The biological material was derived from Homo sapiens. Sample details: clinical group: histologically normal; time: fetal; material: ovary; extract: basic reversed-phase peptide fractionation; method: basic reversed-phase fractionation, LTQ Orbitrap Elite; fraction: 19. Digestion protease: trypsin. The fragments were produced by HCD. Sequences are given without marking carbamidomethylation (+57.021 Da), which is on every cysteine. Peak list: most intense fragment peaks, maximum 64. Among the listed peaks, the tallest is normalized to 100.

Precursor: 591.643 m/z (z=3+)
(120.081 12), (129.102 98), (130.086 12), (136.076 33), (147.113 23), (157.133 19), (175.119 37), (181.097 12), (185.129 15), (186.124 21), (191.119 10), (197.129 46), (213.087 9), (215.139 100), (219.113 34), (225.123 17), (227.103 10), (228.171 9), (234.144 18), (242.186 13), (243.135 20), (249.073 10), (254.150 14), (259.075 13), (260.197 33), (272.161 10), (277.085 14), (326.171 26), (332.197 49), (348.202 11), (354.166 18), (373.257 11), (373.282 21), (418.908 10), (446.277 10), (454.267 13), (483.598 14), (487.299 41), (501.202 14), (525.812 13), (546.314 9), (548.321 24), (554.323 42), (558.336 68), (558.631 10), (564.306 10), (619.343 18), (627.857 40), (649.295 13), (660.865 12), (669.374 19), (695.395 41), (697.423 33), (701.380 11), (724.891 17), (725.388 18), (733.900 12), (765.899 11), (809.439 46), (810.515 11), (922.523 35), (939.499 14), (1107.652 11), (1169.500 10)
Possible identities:
1. ELEM(ox)FGKLNHANVVR [99%]
Mods: oxidation on M4; Calculated monoisotopic mass: 1771.9039 Da; Intensity explained: 49%; Order not shown by the fragments: E1-L2
Fragment assignments:
175.119,y1
373.257,y3
487.299,y4
558.336,y5
695.395,y6
348.202,y6(2+)
809.439,y7
922.523,y8
525.812,y9(2+)
554.323,y10(2+)
627.857,y11(2+)
701.380,y12(2+)
765.899,y13(2+)
243.135,b2
619.343,y11-NH3(2+)
669.374,y12-CH4SO(2+)
733.900,y13-CH4SO(2+)
225.123,b2-H2O
354.166,b3-H2O
501.202,b4-H2O
215.139,a2
186.124,internal GK
242.186,internal KL
259.075,internal EM(ox)-H2O
277.085,internal EM(ox)
446.277,internal FGKL
120.081,imm(F)